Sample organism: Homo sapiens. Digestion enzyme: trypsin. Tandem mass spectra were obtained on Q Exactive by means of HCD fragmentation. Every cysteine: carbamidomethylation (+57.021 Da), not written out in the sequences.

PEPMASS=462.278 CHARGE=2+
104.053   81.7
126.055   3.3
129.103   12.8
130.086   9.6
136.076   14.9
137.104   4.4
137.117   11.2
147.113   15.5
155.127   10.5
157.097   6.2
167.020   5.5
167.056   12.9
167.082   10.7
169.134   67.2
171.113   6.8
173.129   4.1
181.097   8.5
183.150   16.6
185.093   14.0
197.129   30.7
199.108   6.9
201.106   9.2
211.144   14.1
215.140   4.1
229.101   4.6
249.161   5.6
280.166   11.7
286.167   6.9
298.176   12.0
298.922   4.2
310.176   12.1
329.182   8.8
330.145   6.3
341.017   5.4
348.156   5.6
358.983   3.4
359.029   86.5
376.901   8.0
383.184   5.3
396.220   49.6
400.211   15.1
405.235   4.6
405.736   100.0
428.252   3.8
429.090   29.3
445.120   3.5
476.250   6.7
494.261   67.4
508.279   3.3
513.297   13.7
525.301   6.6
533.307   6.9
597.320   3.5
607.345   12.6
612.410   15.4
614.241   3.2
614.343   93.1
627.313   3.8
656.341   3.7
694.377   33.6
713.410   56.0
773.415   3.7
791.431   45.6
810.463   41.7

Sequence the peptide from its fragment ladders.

Charge 2+ and m/z 462.278 put the neutral mass of the precursor at 922.541 Da.

y ladder as read from the C-terminus, with water plus a proton (19.018) as the base:
y1 155.127: +136.109 = K(+8.01)
y2 286.167: +131.040 = M
y3 400.211: +114.044 = N
y4 513.297: +113.086 = L/I
y5 614.343: +101.046 = T
y6 713.410: +99.067 = V
y7 810.463: +97.053 = P
Last y -> MH+ (whole peptide): 113.09 = L/I

The sequence assigned to this spectrum is IPVTLNMK[+8.0142], and its computed mass is 922.540 Da. Caveat: nothing in these steps tells L from I.

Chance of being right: 99%
Labelled peaks:
104.053: immonium M
137.117: y1-H2O
155.127: y1
183.150: a2
211.144: b2
280.166: internal PVT-H2O
286.167: y2
298.176: internal PVT
329.182: internal TLN
383.184: y3-NH3
400.211: y3
405.736: y7++
428.252: internal VTLN
513.297: y4
525.301: internal PVTLN
597.320: y5-NH3
614.343: y5
656.341: internal PVTLNM
713.410: y6
810.463: y7